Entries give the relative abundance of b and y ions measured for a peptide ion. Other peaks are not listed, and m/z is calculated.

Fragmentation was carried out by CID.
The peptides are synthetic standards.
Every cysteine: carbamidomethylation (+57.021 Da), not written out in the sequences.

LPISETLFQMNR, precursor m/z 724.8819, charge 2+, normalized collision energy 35
211.144 3 b2
289.162 2 y2
324.228 5 b3
411.260 7 b4
420.202 10 y3
540.303 12 b5
548.261 18 y4
619.814 9 y10^2+
641.350 6 b6
668.340 100 y11^2+
695.329 37 y5
754.435 4 b7
808.413 24 y6
901.503 6 b8
909.461 83 y7
1029.562 4 b9
1038.504 36 y8
1125.536 60 y9
1160.602 3 b10
1238.620 24 y10
1274.645 1 b11
1335.673 1 y11

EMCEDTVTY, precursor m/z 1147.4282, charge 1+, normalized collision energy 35
421.121 3 b3
550.164 2 b4
665.191 13 b5
766.238 14 b6
865.307 100 b7
887.345 4 y7
966.354 41 b8

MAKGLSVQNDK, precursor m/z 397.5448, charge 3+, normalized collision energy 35
147.113 2 y1
203.085 3 b2
251.146 2 b5^2+
252.624 8 y4^2+
262.140 3 y2
294.662 4 b6^2+
302.158 18 y5^2+
344.197 14 b7^2+
345.674 12 y6^2+
376.183 40 y3
388.201 2 b4
408.226 4 b8^2+
465.247 1 b9^2+
494.775 31 y9^2+
501.285 12 b5
504.241 73 y4
522.761 11 b10^2+
530.293 100 y10^2+
588.317 19 b6
603.310 12 y5
687.386 6 b7
690.342 3 y6
860.447 2 y8

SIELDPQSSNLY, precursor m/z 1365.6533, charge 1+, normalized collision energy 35
496.240 2 y4
558.277 2 b5
583.272 2 y5
711.331 1 y6
783.388 10 b7
808.384 68 y7
870.420 9 b8
923.411 10 y8
957.452 16 b9
1036.495 10 y9
1071.495 18 b10
1165.537 7 y10
1184.579 100 b11

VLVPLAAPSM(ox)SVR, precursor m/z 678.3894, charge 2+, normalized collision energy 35
213.160 4 b2
312.228 6 b3
522.779 100 y10^2+
572.313 25 y11^2+
593.402 11 b6
628.855 1 y12^2+
664.439 11 b7
692.340 28 y6
763.377 19 y7
834.414 14 y8
947.498 2 y9
1044.551 39 y10
1143.619 2 y11

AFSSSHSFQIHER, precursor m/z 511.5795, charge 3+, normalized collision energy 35
219.113 5 b2
306.145 2 b3
441.220 3 y3
458.735 2 y7^2+
490.217 2 b9^2+
527.265 3 y8^2+
554.305 3 y4
570.781 3 y9^2+
614.297 13 y10^2+
615.289 2 b11^2+
657.813 100 y11^2+
679.810 1 b12^2+
731.347 5 y12^2+

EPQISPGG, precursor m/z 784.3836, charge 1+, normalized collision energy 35
230.114 6 y3
317.146 34 y4
355.161 6 b3
468.245 19 b4
555.277 100 b5
558.288 9 y6
655.341 3 y7
709.352 6 b7

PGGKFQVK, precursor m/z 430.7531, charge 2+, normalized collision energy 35
147.113 33 y1
155.081 15 b2
170.603 3 b4^2+
212.103 12 b3
244.137 2 b5^2+
246.181 18 y2
261.158 4 y4^2+
308.166 3 b6^2+
325.205 2 y5^2+
340.198 34 b4
353.716 21 y6^2+
357.700 23 b7^2+
374.240 13 y3
382.227 85 y7^2+
487.266 10 b5
521.308 63 y4
615.325 28 b6
649.403 10 y5
706.425 57 y6
714.393 100 b7
763.446 90 y7

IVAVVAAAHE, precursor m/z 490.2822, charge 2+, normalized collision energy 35
148.060 1 y1
213.160 30 b2
249.619 1 y5^2+
284.197 12 b3
285.119 11 y2
299.153 3 y6^2+
356.156 16 y3
383.265 34 b4
384.206 8 y8^2+
416.756 18 b9^2+
427.194 22 y4
433.740 7 y9^2+
482.334 42 b5
498.231 23 y5
553.371 17 b6
597.299 53 y6
624.408 10 b7
695.445 7 b8
696.367 21 y7
767.405 100 y8
832.504 18 b9
866.473 2 y9

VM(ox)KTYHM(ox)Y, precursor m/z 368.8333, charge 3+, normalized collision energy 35
182.081 65 y1
247.111 9 b2
329.117 17 y2
388.692 26 b6^2+
429.694 22 y6^2+
462.209 30 b7^2+
503.212 100 y7^2+

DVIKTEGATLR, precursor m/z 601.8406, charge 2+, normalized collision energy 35
175.119 2 y1
215.103 9 b2
288.203 1 y2
328.187 6 b3
389.251 3 y3
438.251 34 y8^2+
456.282 2 b4
460.288 3 y4
494.793 39 y9^2+
517.309 28 y5
544.327 11 y10^2+
557.329 9 b5
646.352 30 y6
686.372 4 b6
747.400 100 y7
814.430 1 b8
875.495 32 y8
988.579 6 y9
1028.562 1 b10